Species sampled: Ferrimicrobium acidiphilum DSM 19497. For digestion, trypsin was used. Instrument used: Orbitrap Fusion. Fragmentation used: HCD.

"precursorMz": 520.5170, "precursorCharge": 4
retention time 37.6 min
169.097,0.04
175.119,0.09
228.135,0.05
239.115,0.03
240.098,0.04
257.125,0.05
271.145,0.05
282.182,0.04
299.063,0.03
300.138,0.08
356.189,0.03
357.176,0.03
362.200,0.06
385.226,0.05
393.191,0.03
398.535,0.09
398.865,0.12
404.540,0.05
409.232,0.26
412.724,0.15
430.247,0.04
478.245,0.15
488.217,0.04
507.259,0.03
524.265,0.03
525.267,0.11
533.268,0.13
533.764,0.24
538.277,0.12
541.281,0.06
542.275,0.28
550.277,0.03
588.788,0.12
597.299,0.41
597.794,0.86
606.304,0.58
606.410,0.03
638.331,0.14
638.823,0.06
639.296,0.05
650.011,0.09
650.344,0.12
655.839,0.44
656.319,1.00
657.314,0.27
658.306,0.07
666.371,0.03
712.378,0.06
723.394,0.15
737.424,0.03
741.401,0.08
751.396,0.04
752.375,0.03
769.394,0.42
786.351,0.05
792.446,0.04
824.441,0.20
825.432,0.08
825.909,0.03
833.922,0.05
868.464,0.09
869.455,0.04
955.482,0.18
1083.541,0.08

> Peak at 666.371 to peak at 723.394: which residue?
The peaks are 57.023 apart, matching glycine (G) with residue mass 57.021.

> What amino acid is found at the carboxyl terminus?
That is arginine (R).

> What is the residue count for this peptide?
The peptide is 18 residues long.

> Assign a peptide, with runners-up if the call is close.
MPAIQDLVQQMTGKEPHR, 0.99

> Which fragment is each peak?
- y1, 175.119
- y3, 409.232
- y4, 538.277
- y5, 666.371
- y6, 723.394
- y6++, 362.200
- y7, 824.441
- y7++, 412.724
- y8, 955.482
- y8++, 478.245
- y9, 1083.541
- y9++, 542.275
- y10++, 606.304
- y10+++, 404.540
- y11++, 655.839
- y12++, 712.378
- y14++, 833.922
- y17+++, 650.011
- b3, 300.138
- b5, 541.281
- b7, 769.394
- b8, 868.464
- y9-H2O++, 533.268
- y9-NH3++, 533.764
- y10-H2O++, 597.299
- y10-NH3++, 597.794
- b7-NH3, 752.375
- a7, 741.401
- internal-PA, 169.097
- internal-VQ, 228.135
- internal-QQ, 257.125
- internal-PAI, 282.182
- internal-IQD, 357.176
- internal-PAIQD, 525.267
- y17+++ isotope, 650.344

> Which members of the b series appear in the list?
b3, b5, b7 and b8.

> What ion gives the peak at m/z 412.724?
The signal at m/z 412.724 corresponds to y7++, namely the last 7 residues (TGKEPHR), charge 2+.

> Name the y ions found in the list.
y1, y3, y4, y5, y6, y7, y8, y9, y10, y11, y12, y14 and y17.

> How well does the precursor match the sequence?
Calc. m/z 520.5173, error -0.6 ppm.